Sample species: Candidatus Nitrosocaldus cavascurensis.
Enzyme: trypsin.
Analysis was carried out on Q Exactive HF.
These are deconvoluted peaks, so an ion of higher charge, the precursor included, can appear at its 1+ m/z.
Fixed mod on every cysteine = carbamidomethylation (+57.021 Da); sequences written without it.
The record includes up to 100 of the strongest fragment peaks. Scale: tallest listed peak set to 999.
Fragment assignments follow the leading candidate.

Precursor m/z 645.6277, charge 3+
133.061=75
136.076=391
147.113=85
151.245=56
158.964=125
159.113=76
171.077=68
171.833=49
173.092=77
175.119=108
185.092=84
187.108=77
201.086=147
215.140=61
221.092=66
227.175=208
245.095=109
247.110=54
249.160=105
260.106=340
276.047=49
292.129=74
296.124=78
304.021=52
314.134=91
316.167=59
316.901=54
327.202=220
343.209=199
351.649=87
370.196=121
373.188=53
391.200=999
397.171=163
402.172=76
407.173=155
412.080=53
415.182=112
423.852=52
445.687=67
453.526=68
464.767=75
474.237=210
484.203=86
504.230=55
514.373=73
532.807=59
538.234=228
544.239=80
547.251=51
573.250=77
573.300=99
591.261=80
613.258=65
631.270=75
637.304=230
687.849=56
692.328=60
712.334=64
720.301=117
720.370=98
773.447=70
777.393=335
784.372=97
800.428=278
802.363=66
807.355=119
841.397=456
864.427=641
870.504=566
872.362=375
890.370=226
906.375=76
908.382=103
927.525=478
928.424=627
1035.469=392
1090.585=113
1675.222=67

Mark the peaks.
| m/z | ion |
|---|---|
| 147.113 | y1 |
| 391.200 | y3 |
| 538.234 | y4 |
| 637.304 | y5 |
| 784.372 | y6 |
| 841.397 | y7 |
| 928.424 | y8 |
| 260.106 | b2 |
| 407.173 | b3 |
| 504.230 | b4 |
| 591.261 | b5 |
| 720.301 | b6 |
| 908.382 | b8 |
| 327.202 | y3-CH4SO |
| 373.188 | y3-H2O |
| 474.237 | y4-CH4SO |
| 720.370 | y6-CH4SO |
| 777.393 | y7-CH4SO |
| 864.427 | y8-CH4SO |
| 573.250 | b5-H2O |
| 890.370 | b8-H2O |
| 292.129 | internal SGF |
| 296.124 | internal PSE-H2O |
| 314.134 | internal PSE |
| 415.182 | internal PSET |

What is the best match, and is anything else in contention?
VCFPSETSVSGFVM(ox)PM(ox)K
Chance of being right: 0.99
Also possible: none in contention

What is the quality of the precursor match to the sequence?
Computed m/z 645.6281, giving -0.6 ppm error.

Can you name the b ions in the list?
b2, b3, b4, b5, b6 and b8.

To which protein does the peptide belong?
Phosphate/phosphite/phosphonate ABC transporter, periplasmic binding protein (NCAV_0018, A0A2K5ANJ4), residues 155 to 171.